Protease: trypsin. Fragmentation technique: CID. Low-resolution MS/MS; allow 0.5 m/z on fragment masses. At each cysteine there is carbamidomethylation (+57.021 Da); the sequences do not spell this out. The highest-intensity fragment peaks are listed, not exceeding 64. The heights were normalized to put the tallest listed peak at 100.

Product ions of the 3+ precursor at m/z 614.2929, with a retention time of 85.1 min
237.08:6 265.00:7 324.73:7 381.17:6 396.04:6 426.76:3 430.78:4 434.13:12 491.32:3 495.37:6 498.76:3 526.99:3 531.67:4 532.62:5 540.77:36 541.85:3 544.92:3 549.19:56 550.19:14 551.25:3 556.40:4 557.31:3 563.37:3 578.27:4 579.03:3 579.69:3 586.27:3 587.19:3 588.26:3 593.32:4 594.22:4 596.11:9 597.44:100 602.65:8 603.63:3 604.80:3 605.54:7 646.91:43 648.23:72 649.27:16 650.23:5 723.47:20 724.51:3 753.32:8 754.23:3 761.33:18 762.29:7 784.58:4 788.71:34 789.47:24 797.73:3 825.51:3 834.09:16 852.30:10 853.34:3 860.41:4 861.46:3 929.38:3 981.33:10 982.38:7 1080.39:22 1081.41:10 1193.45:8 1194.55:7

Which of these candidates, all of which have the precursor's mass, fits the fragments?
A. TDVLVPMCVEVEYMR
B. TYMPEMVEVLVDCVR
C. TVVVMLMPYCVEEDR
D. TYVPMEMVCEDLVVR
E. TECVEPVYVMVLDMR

Selected: B, TYMPEMVEVLVDCVR. Totals of matched b and y ions: 0 for A, 19 for B, 2 for C, 4 for D and 1 for E.

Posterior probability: 0.99
Assigned peaks:
ion	m/z
a2	237.08
b2	265.00
y6^2	381.17
b3	396.04
b7^2	426.76
y7^2	430.78
y3	434.13
b8^2	491.32
y8^2	495.37
b9-H2O^2	531.67
b9^2	540.77
y9^2	544.92
y4	549.19
y4+i	550.19
b10-H2O^2	588.26
a5	594.22
b10^2	597.44
b11^2	646.91
y5	648.23
y5+i	649.27
y12^2	723.47
b6	753.32
b6+i	754.23
y6	761.33
y6+i	762.29
y13^2	788.71
b14^2	834.09
b7	852.30
b7+i	853.34
y7	860.41
y7+i	861.46
b8	981.33
b8+i	982.38
b9	1080.39
b9+i	1081.41
b10	1193.45
b10+i	1194.55